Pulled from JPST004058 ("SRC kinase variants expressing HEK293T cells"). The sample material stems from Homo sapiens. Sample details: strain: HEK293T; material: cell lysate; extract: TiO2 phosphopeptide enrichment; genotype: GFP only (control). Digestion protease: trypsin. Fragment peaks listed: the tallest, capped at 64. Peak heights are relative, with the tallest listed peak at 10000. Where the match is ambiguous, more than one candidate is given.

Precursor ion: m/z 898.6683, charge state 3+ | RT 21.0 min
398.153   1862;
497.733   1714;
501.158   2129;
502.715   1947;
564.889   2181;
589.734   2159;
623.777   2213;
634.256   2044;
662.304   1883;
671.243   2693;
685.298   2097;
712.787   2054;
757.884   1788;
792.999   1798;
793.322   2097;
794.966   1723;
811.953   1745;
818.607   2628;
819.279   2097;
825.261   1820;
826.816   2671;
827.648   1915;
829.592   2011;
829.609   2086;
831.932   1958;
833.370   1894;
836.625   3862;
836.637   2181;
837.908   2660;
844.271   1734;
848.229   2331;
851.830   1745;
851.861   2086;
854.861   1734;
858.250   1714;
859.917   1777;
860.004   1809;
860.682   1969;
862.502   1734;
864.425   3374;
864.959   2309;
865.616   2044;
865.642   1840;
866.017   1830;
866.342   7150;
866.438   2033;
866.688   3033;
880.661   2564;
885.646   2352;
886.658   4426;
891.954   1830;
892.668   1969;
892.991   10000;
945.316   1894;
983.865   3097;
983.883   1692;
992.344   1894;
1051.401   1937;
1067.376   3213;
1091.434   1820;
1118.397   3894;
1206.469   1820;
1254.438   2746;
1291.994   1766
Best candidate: VSTGDTS[+79.9663]PC[+57.0215]GTEEDSSPAS[+79.9663]PMHER
P(correct): 0.50
Alternative assignments: VSTGDTS[+79.9663]PC[+57.0215]GTEEDSS[+79.9663]PASPMHER (prob. 0.25)
Neutral mass: 2692.983 Da
Matched peaks, taking the likeliest candidate: 589.73 -> y(10)++, 819.28 -> y(6)-NH3, 826.82 -> y(14)++, 836.63 -> y(22)+++, 865.64 -> y(23)+++, 892.67 -> prec-H2O+++, 892.99 -> prec-NH3+++, 983.87 -> y(17)++, 1067.38 -> y(18)++, 1091.43 -> y(9), 1254.44 -> y(22)++